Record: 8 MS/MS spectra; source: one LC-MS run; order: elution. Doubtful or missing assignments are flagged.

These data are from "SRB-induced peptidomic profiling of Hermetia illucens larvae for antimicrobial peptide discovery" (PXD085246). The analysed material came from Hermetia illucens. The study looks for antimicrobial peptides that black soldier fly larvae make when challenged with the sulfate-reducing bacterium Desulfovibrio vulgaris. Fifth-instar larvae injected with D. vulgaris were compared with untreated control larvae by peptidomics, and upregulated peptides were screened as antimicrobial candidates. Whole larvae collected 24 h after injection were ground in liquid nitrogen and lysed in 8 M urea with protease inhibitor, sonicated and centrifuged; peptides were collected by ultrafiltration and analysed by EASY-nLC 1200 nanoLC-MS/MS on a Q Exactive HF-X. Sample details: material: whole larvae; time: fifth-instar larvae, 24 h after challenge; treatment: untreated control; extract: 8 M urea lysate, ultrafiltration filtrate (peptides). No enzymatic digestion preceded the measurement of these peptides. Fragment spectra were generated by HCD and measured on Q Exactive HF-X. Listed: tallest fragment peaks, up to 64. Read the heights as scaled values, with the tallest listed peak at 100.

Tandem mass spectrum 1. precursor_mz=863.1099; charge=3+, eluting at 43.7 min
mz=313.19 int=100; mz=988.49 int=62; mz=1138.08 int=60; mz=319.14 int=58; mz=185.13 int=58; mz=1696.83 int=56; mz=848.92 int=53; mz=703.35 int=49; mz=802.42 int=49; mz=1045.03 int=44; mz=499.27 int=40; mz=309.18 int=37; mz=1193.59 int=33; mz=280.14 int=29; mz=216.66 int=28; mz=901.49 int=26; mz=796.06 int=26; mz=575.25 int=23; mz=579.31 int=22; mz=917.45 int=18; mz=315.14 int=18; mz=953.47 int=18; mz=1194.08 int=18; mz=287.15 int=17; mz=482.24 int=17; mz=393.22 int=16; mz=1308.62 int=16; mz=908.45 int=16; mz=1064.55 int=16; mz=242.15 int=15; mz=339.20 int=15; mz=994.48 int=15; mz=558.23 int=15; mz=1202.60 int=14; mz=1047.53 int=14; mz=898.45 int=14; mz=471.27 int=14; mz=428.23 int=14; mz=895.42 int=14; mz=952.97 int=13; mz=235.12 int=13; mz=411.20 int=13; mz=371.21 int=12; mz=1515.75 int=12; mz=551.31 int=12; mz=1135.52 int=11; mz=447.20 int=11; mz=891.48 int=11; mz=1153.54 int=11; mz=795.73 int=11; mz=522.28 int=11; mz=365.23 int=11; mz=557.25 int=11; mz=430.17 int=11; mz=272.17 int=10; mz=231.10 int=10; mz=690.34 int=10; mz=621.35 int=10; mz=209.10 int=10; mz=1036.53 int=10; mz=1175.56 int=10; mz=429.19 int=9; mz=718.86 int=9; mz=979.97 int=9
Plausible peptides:
1) ALQWIAAHPYKDEYVVKQQHY (99%)
PTMs: none
Chemical formula: C122H175N31O32
Theoretical neutral mass: 2586.3019 Da
Source protein: Pupal cuticle protein Edg-78E (HERILL_LOCUS13157, A0A7R8V1W0)
Ions assigned: 313.19 is b3 | 988.49 is y16²⁺ | 1138.08 is y18²⁺ | 319.14 is y2 | 185.13 is b2 | 1696.83 is y13 | 848.92 is y13²⁺ | 703.35 is y5 | 802.42 is y6 | 1045.03 is y17²⁺ | 499.27 is b4 | 1193.59 is y9 | 280.14 is internal AAH | 901.49 is y7 | 575.25 is y4 | 917.45 is y14²⁺ | 315.14 is internal QW | 953.47 is y15²⁺+i | 287.15 is internal QW-CO | 482.24 is b4-NH3 | 393.22 is internal IAAH | 1308.62 is y10 | 908.45 is y14-H2O²⁺ | 1064.55 is y8 | 242.15 is internal LQ | 558.23 is y4-NH3 | 1047.53 is y8-NH3 | 471.27 is a4 | 428.23 is internal LQW | 952.97 is y15²⁺ | 235.12 is internal HP | 371.21 is internal WIA | 447.20 is y3 | 891.48 is b8 | 522.28 is internal KQQH | 557.25 is y4-H2O | 430.17 is y3-NH3 | 209.10 is internal AH | 1036.53 is y17-NH3²⁺ | 429.19 is y3-H2O | 718.86 is y11²⁺ | 979.97 is y16-NH3²⁺

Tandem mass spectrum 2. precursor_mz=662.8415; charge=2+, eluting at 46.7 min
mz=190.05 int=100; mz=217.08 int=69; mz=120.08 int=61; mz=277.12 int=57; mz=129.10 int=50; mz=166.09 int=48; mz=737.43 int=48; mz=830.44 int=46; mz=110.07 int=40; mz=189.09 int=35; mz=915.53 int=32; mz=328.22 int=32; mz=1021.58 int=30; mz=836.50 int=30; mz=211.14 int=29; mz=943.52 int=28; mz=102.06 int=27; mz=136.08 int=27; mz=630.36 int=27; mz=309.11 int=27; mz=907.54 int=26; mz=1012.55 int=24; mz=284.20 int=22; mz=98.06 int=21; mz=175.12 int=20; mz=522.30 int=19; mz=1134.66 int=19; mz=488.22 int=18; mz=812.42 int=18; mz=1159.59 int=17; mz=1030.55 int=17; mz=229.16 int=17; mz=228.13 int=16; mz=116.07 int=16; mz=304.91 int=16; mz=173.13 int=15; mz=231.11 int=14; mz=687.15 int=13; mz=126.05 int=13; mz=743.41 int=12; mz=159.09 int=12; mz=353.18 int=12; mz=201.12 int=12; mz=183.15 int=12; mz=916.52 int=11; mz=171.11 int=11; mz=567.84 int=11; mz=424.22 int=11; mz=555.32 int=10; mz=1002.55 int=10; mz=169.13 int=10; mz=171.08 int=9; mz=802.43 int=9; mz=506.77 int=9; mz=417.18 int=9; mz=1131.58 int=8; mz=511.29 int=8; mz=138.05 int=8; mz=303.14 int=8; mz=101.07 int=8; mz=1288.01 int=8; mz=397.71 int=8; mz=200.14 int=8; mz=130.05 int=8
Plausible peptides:
1) VGRLETSSISEF (98%)
PTMs: none
Chemical formula: C57H93N15O21
Theoretical neutral mass: 1323.6670 Da
Source protein: Glutamine synthetase (HERILL_LOCUS3407, A0A7R8UHQ8)
Ions assigned: 120.08 is imm(F) | 277.12 is y2-H2O | 129.10 is a2 | 166.09 is y1 | 830.44 is b8 | 943.52 is b9 | 102.06 is imm(E) | 1012.55 is b10-H2O | 812.42 is b8-H2O | 1159.59 is b11 | 1030.55 is b10 | 743.41 is b7 | 555.32 is b5 | 506.77 is b10-H2O²⁺

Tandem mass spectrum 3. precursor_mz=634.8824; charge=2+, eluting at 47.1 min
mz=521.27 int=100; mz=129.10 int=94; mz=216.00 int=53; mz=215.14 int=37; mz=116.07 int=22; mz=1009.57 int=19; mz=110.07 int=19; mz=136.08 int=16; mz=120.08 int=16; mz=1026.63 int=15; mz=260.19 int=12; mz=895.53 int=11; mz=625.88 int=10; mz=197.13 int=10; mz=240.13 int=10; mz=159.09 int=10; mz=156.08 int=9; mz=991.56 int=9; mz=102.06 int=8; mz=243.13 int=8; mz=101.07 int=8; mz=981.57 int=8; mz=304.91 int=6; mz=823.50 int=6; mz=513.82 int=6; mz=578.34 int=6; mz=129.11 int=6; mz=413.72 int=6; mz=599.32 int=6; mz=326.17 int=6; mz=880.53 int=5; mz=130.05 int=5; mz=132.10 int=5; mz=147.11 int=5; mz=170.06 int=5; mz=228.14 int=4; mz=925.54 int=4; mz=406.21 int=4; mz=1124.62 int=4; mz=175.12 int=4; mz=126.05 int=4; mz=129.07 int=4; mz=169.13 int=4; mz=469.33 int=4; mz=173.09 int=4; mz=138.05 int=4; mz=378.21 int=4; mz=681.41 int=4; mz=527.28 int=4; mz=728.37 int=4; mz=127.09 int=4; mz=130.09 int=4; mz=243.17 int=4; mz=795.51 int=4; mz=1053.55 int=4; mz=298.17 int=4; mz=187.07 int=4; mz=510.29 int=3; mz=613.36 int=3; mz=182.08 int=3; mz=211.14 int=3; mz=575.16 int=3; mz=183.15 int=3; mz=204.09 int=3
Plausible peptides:
1) ELTIRPIGEKL (95%)
PTMs: none
Chemical formula: C57H101N15O17
Theoretical neutral mass: 1267.7500 Da
Source protein: Farnesol dehydrogenase (HERILL_LOCUS2296, A0A7R8UE58)
Ions assigned: 215.14 is a2 | 1009.57 is b9 | 1026.63 is y9 | 260.19 is y2 | 625.88 is precursor-H2O²⁺ | 991.56 is b9-H2O | 102.06 is a1 | 243.13 is b2 | 981.57 is a9 | 823.50 is b7 | 513.82 is y9²⁺ | 129.11 is imm(R) | 326.17 is b3-H2O | 880.53 is b8 | 132.10 is y1 | 243.17 is y2-NH3 | 795.51 is a7 | 613.36 is b5

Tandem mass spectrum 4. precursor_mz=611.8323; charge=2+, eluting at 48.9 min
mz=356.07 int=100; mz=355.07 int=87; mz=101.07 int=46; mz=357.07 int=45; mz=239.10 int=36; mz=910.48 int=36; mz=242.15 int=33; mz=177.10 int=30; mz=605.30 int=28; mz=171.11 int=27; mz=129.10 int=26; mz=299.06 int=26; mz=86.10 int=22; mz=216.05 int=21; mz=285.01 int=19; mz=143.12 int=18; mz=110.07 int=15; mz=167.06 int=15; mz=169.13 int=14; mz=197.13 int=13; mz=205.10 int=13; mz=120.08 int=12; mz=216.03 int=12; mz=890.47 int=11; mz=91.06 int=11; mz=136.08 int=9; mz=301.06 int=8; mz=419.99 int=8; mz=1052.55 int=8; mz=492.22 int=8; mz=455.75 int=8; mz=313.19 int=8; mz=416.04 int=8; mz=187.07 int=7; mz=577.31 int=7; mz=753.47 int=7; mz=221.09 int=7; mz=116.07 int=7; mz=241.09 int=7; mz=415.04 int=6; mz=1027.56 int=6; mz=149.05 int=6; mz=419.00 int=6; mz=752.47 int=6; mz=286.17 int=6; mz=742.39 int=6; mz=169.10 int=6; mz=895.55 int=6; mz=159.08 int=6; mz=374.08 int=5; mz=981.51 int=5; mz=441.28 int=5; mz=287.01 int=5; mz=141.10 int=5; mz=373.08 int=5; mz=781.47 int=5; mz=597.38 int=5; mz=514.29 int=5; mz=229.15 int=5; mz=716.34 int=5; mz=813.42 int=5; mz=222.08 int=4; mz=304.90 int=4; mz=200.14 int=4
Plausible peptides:
1) AVAAPAIAAYHAP (50%)
2) AVAAPAFVRSAY (40%)
The fragments do not clearly separate these candidates.
Ions assigned for the first candidate: 910.48 is y9 | 242.15 is b3 | 171.11 is b2 | 86.10 is imm(L/I) | 143.12 is a2 | 110.07 is imm(H) | 136.08 is imm(Y) | 1052.55 is y11 | 455.75 is y9²⁺ | 313.19 is b4 | 116.07 is y1 | 742.39 is y7 | 169.10 is y2-H2O | 981.51 is y10 | 813.42 is y8

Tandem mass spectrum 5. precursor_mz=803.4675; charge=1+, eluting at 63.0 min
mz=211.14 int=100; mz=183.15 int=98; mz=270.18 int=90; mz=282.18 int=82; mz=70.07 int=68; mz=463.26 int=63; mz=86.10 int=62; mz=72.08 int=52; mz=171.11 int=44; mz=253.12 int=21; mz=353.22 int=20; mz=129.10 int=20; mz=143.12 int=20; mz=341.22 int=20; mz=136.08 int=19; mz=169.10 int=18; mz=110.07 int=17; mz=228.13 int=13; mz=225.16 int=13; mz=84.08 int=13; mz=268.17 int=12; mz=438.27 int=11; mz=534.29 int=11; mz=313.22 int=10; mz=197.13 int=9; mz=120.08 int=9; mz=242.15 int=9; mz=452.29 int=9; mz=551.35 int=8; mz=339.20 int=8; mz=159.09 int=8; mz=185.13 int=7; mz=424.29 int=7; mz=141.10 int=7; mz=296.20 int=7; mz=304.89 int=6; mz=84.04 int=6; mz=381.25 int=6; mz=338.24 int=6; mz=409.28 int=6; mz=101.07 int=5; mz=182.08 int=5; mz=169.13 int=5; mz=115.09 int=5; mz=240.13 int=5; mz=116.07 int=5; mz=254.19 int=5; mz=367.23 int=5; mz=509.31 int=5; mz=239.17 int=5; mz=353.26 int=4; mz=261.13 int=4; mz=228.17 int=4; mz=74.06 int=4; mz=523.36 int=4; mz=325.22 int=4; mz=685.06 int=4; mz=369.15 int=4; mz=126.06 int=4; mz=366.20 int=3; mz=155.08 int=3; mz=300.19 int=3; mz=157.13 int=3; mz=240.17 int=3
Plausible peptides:
1) GIVAPIAY (30%)
2) GLVAPLAY (30%)
3) GIVAPLAY (30%)
I/L variants: identical fragment masses.
Ions assigned for the first candidate: 211.14 is internal PI | 183.15 is internal PI-CO | 270.18 is b3 | 282.18 is internal API | 70.07 is imm(P) | 463.26 is y4 | 86.10 is imm(L/I) | 72.08 is imm(V) | 171.11 is b2 | 253.12 is y2 | 353.22 is internal APIA | 143.12 is a2 | 341.22 is b4 | 136.08 is imm(Y) | 169.10 is internal AP | 268.17 is internal VAP | 438.27 is b5 | 534.29 is y5 | 313.22 is a4 | 551.35 is b6 | 185.13 is internal IA | 141.10 is internal AP-CO | 381.25 is internal IVAP | 182.08 is y1 | 523.36 is a6 | 366.20 is y3 | 157.13 is internal IA-CO

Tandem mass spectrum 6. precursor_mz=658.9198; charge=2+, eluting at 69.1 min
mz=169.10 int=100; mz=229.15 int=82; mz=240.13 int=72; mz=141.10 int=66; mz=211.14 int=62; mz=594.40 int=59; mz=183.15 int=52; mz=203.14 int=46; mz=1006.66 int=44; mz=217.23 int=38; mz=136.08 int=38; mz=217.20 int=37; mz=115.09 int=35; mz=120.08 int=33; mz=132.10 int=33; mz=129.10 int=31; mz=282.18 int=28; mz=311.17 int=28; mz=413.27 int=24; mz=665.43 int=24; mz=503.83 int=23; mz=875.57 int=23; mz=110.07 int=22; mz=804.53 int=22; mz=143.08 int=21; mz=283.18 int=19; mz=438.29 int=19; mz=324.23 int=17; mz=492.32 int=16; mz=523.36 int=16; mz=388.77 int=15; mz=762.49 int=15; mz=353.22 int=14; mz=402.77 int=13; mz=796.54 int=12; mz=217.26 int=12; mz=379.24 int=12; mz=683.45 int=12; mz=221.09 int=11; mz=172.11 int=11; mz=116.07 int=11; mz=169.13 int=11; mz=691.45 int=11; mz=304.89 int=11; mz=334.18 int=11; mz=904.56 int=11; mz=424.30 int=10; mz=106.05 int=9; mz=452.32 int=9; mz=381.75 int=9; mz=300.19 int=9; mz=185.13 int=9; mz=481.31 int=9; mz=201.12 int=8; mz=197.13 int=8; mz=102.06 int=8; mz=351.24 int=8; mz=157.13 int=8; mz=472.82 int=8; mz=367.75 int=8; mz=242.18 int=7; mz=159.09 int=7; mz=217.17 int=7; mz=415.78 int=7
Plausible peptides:
1) AAPAPILKAAPLAL (90%)
2) PILKAAPLALAAPA (5%)
The fragments do not clearly separate these candidates.
PTMs: none
Chemical formula: C63H109N15O15
Theoretical neutral mass: 1315.8228 Da
Source protein: Uncharacterized protein (HERILL_LOCUS5641, A0A7R8UKQ7)
Ions assigned for the first candidate: 240.13 is b3 | 594.40 is internal PILKAA | 203.14 is y2 | 1006.66 is y10 | 115.09 is a2 | 132.10 is y1 | 282.18 is internal API | 311.17 is b4 | 413.27 is y4 | 503.83 is y10²⁺ | 143.08 is b2 | 283.18 is a4 | 324.23 is internal PIL | 492.32 is internal PAPIL | 523.36 is internal PILKA | 762.49 is b8 | 353.22 is internal AAPL | 796.54 is y8 | 379.24 is internal PAPI | 683.45 is y7 | 904.56 is b10 | 452.32 is internal PILK | 381.75 is b8²⁺ | 185.13 is y2-H2O

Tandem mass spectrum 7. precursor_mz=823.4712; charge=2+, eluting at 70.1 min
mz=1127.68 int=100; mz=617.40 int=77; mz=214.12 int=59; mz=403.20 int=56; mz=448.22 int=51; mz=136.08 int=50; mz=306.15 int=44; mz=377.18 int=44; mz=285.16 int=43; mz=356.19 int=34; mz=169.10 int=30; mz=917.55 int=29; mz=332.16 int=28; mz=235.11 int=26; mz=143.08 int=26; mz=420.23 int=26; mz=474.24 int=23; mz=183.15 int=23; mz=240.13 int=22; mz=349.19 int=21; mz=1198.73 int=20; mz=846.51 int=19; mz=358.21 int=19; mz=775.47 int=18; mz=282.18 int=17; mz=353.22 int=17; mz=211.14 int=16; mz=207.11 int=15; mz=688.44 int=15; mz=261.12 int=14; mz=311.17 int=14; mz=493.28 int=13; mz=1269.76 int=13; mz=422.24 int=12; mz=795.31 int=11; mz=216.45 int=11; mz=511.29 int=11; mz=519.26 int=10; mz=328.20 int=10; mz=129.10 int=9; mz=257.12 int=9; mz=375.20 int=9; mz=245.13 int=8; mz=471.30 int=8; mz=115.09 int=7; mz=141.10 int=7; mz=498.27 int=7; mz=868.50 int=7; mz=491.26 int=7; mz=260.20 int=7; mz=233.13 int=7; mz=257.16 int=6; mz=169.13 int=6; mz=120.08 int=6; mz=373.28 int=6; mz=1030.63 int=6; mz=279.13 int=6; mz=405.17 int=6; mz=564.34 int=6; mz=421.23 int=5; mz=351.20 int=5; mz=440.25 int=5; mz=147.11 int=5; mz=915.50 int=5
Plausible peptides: not identified

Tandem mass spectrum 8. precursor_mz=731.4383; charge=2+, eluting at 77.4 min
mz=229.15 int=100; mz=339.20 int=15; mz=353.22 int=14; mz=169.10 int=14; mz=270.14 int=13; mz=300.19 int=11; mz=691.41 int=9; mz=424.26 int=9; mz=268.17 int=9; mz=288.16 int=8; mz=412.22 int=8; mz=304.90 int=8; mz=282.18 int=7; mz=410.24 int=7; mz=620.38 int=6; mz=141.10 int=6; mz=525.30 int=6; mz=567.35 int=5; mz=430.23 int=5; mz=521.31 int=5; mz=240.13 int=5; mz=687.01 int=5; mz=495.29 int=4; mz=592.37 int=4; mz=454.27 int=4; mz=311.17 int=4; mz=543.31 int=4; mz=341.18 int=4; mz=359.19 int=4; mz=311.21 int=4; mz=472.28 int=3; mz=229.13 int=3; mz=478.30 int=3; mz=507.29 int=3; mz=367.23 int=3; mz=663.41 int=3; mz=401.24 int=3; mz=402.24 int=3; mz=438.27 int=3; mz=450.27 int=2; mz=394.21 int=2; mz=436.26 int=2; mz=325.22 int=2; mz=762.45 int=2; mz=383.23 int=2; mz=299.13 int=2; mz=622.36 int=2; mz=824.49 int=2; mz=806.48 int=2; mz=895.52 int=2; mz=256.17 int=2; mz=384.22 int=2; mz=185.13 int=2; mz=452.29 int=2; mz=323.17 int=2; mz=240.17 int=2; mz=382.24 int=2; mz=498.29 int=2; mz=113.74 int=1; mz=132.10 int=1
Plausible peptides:
1) SSIIAAPALAPAVAPL (99%)
PTMs: none
Chemical formula: C68H116N16O19
Theoretical neutral mass: 1460.8603 Da
Ions assigned: 229.15 is y2 | 339.20 is internal APAV | 353.22 is internal IAAP | 169.10 is internal AP | 270.14 is b3-H2O | 300.19 is y3 | 268.17 is internal PAV | 288.16 is b3 | 282.18 is y3-H2O | 141.10 is internal AP-CO | 525.30 is b6-H2O | 567.35 is y6 | 521.31 is internal PALAPA | 240.13 is internal AAP | 454.27 is b5-H2O | 311.17 is internal AAPA | 543.31 is b6 | 472.28 is b5 | 401.24 is b4 | 450.27 is internal PALAP | 436.26 is internal PAVAP | 383.23 is b4-H2O | 622.36 is b7-H2O | 824.49 is b9 | 806.48 is b9-H2O | 895.52 is b10 | 256.17 is internal IAA | 185.13 is internal IA | 132.10 is y1